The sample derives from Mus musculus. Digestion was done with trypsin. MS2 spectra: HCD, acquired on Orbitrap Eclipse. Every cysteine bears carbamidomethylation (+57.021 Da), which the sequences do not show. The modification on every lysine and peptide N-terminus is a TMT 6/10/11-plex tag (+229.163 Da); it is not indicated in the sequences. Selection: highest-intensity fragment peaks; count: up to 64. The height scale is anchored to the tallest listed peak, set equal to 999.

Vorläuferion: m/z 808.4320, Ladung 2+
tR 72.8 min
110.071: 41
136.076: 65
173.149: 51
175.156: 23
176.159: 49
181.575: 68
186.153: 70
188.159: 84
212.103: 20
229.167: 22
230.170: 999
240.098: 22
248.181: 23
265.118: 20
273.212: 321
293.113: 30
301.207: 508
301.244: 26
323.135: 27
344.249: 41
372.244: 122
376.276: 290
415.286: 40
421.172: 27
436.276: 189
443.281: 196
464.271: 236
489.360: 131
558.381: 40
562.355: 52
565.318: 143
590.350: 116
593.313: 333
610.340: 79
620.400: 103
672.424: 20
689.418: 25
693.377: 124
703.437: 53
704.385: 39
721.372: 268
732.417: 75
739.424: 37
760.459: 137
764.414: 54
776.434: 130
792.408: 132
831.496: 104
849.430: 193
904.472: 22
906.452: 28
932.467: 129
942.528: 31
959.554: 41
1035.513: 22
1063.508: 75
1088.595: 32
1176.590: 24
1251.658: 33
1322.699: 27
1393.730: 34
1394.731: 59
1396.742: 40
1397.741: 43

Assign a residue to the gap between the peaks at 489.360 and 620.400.
The two peaks differ by 131.040; this matches methionine (M), residue mass 131.040.

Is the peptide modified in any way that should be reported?
Yes. The peptide carries the following: oxidation on M7.

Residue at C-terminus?
Lysine [K].

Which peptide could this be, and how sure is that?
  AYEQAGM(+15.99)MLK: good, 95%

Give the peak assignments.
imm Y (136.076), tag ion (230.170), int. YE-CO (265.118), a1 (273.212), int. YE (293.113), b1 (301.207), y1 (376.276), int. YEQ (421.172), a2 (436.276), b2 (464.271), y2 (489.360), a3 (565.318), b3 (593.313), y3 (620.400), a4 (693.377), y4-CH4SO (703.437), b4 (721.372), y5-CH4SO (760.459), a5 (764.414), p-CH4SO^2 (776.434), b5 (792.408), y6-CH4SO (831.496), b6 (849.430), b7-CH4SO (932.467), y7-CH4SO (959.554), b8-CH4SO (1063.508), y8-CH4SO (1088.595), b9-CH4SO (1176.590), y9-CH4SO (1251.658)

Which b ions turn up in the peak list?
b1, b2, b3, b4, b5 and b6.